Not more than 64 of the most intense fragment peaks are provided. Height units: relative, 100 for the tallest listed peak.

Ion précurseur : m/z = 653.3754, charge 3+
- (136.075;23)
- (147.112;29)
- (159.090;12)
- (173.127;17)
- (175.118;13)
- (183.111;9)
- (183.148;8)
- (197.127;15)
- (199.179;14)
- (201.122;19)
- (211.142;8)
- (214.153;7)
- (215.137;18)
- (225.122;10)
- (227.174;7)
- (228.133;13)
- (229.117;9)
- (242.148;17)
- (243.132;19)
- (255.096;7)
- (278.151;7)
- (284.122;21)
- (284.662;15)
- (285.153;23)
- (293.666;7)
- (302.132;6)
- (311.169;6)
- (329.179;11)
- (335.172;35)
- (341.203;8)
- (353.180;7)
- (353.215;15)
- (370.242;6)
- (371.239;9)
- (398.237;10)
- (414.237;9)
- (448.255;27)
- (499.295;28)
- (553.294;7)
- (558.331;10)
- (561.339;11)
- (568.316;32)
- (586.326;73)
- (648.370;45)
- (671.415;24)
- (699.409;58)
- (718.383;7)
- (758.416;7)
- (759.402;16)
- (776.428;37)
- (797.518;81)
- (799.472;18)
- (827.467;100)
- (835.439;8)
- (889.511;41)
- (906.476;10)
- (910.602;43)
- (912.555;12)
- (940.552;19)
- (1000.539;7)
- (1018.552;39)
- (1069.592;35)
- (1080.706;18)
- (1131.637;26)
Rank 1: RTLQSLQIELQSLLGMK - secure, 99%
Chemical formula: C85H152N24O26S; Precursor mass error: +0.7 ppm; Matched intensity: 74%; Bonds covered: 14 of 16; Neutral mass: 1957.104 Da; Order not fixed by the main ion series: R1-L3
Ions assigned:
147.112	y1+
278.151	y2+
335.172	y3+
448.255	y4+
561.339	y5+
648.370	y6+
776.428	y7+
889.511	y8+
1018.552	y9+
1131.637	y10+
371.239	b3+
499.295	b4+
586.326	b5+
293.666	b5++
699.409	b6+
827.467	b7+
414.237	b7++
940.552	b8+
1069.592	b9+
758.416	y7-H2O+
759.402	y7-NH3+
1000.539	y9-H2O+
568.316	b5-H2O+
284.662	b5-H2O++
285.153	b5-NH3++
341.203	b6-H2O++
558.331	a5+
671.415	a6+
799.472	a7+
912.555	a8+
173.127	internal-SL-CO
183.111	internal-SL-H2O
197.127	internal-TL-H2O
199.179	internal-LL-CO
201.122	internal-SL
214.153	internal-LQ-CO
215.137	internal-TL
225.122	internal-IE-H2O
227.174	internal-LL
242.148	internal-LQ
243.132	internal-IE
311.169	internal-LQS-H2O
329.179	internal-LQS

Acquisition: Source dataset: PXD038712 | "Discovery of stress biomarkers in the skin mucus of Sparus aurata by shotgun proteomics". The sample was taken from Sparus aurata. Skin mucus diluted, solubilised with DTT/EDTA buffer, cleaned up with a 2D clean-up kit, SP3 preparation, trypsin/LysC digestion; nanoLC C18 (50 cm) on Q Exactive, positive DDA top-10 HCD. Conditions of this sample: material: skin mucus; treatment: hypoxia. The digestion used trypsin. Spectrometer: Q Exactive.